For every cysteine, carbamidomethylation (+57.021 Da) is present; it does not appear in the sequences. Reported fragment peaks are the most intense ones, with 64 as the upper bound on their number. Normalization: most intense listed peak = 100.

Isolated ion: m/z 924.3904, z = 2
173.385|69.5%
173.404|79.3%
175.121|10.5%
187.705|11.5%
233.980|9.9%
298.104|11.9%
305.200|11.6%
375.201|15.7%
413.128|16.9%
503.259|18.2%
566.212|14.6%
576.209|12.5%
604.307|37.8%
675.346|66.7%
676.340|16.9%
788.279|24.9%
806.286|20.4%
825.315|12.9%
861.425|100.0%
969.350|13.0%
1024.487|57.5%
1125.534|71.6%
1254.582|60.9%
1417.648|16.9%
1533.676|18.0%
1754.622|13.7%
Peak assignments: 175.121 -> y1+ | 375.201 -> y3+ | 503.259 -> y4+ | 604.307 -> y5+ | 675.346 -> y6+ | 861.425 -> y7+ | 1024.487 -> y8+ | 1125.534 -> y9+ | 1254.582 -> y10+ | 1417.648 -> y11+ | 298.104 -> b3-H2O+ | 413.128 -> b4-H2O+ | 806.286 -> b7-H2O+ | 969.350 -> b8-H2O+
First choice: EGEDYETYWATQAER
Match probability: 99%
Modifications: none
Chemical formula: C80H110N20O31
Calculated monoisotopic mass: 1846.7646 Da
Share of listed intensity explained: 64%
Cleavages seen: 10 of 14
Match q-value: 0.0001
Species: Ferrimicrobium acidiphilum
Measured neutral mass: 1846.766 Da
Order not fixed by the main ion series: E1-D4, A13-E14

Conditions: Sample: Ferrimicrobium acidiphilum DSM 19497. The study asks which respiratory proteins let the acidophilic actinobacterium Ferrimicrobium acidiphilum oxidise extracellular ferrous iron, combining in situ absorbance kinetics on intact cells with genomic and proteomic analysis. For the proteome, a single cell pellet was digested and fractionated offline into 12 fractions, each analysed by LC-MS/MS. Proteolytic enzyme: trypsin. Mass spectrometer: Orbitrap Fusion. Fragmentation method: HCD.